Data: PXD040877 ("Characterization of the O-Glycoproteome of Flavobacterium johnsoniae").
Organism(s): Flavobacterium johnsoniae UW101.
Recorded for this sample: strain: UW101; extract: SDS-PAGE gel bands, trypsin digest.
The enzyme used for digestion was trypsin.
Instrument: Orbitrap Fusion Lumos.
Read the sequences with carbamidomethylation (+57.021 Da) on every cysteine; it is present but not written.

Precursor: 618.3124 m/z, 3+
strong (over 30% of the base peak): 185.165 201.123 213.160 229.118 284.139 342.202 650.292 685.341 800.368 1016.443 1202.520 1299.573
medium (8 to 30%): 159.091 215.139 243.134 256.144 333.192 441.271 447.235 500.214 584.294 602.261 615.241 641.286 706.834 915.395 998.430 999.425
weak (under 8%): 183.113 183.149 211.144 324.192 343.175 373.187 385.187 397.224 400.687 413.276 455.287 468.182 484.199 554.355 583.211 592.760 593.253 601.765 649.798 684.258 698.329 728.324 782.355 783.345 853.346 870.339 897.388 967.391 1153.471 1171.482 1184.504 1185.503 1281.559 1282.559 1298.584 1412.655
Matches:
#1 VELVLPWTDN(deam)THNWK (prob. 50%)
#2 VEIVLPWTDN(deam)THNWK (prob. 50%)
Measured neutral mass: 1851.915 Da
Matched peaks for the first candidate:
333.19: y2
447.24: y3
584.29: y4
685.34: y5
343.18: y5²⁺
800.37: y6
400.69: y6²⁺
915.40: y7
1016.44: y8
1202.52: y9
601.77: y9²⁺
1299.57: y10
650.29: y10²⁺
1412.66: y11
706.83: y11²⁺
229.12: b2
342.20: b3
441.27: b4
554.36: b5
284.14: y4-NH3²⁺
782.36: y6-H2O
783.35: y6-NH3
897.39: y7-H2O
998.43: y8-H2O
999.43: y8-NH3
500.21: y8-NH3²⁺
1184.50: y9-H2O
1185.50: y9-NH3
592.76: y9-H2O²⁺
593.25: y9-NH3²⁺
1281.56: y10-H2O
1282.56: y10-NH3
641.29: y10-H2O²⁺
324.19: b3-H2O
201.12: a2
413.28: a4
183.15: internal LP-CO
185.17: internal LV-CO
211.14: internal LP
213.16: internal LV
215.14: internal EL-CO
243.13: internal EL
385.19: internal PWT
397.22: internal LPW
455.29: internal ELVL
468.18: internal N(deam)THN
615.24: internal PWTDN(deam)
159.09: immonium W